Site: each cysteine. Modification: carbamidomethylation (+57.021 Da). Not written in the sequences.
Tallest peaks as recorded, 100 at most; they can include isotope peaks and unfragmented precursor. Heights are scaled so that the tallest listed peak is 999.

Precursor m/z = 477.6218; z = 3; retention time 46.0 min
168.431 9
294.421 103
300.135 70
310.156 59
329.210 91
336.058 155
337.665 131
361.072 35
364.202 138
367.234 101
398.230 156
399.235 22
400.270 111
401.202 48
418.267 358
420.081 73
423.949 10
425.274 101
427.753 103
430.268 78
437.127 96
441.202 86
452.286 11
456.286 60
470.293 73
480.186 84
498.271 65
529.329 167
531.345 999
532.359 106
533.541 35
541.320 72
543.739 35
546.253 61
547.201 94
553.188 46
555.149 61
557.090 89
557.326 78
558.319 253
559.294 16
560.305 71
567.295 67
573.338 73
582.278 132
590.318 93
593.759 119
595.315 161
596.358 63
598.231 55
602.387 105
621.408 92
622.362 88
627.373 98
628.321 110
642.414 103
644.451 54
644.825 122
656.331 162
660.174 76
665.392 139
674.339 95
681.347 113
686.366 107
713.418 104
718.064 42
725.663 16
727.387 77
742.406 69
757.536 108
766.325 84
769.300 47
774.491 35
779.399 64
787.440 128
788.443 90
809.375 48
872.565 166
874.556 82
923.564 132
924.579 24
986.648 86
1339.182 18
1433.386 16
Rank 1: TESKLDLILASLK
P(correct): 0.90
Modifications: none
Calculated mass: 1429.8392 Da
Error: +3.1 ppm
Matched intensity: 25%
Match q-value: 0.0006
Protein: Mechanosensitive ion channel protein MscS (BKM63_11355, A0A1J7CRE8)
Residues: 86-98
Stretches of unproven order: E2-L5, A10-K13
Matched peaks: 418.267 (y4) | 531.345 (y5) | 665.392 (y12²⁺) | 559.294 (b5) | 674.339 (b6) | 337.665 (b6²⁺) | 329.210 (y3-H2O) | 656.331 (b6-H2O) | 470.293 (internal-KLDL)

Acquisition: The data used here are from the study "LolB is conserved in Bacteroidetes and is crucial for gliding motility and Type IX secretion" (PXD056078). Taxonomy: Flavobacterium johnsoniae. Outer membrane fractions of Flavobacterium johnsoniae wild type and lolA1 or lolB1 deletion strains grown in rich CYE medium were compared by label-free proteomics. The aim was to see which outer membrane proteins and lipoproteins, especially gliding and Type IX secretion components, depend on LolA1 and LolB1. Membranes pelleted by ultracentrifugation, inner membrane solubilized with N-lauroylsarcosine; FASP trypsin digestion; nanoElute2 60 min gradient, C18 25 cm column; timsTOF Pro PASEF; PEAKS label-free quantification. The protein sample was treated with trypsin for digestion. What were the spectra measured on? timsTOF Pro.